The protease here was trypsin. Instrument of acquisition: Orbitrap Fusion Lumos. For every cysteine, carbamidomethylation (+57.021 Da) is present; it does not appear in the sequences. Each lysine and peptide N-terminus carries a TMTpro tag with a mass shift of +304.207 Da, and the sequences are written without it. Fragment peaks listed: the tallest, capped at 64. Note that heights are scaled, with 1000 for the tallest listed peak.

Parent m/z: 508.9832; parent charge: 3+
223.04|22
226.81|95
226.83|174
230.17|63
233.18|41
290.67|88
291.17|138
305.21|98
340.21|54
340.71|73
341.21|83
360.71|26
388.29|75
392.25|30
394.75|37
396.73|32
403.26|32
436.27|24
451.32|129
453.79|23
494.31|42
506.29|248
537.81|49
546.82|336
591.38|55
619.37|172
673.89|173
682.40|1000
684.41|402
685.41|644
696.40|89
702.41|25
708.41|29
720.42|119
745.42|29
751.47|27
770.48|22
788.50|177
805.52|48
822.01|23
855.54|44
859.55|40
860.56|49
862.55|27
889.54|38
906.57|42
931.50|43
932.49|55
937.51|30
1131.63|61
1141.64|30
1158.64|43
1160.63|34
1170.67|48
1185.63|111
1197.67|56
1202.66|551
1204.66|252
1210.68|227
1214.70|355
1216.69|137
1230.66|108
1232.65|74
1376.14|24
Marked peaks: y1+ = 451.32, y4+ = 805.52, y4++ = 403.26, y5+ = 906.57, y5++ = 453.79, b1+ = 392.25, b2+ = 506.29, b3+ = 619.37, b4+ = 720.42, b7++ = 537.81, y4-NH3+ = 788.50, y4-NH3++ = 394.75, y5-NH3+ = 889.54, b4-H2O+ = 702.41, a3+ = 591.38, whole tag = 305.21
Sequences that fit:
1) SNITPTRK (confidence 0.99)
Calculated mass: 1523.9281 Da
Mass error: -0.2 ppm
Cleavages seen: 5 of 7
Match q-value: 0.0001
Precursor neutral mass: 1523.928 Da
Order taken from the database: P5-R7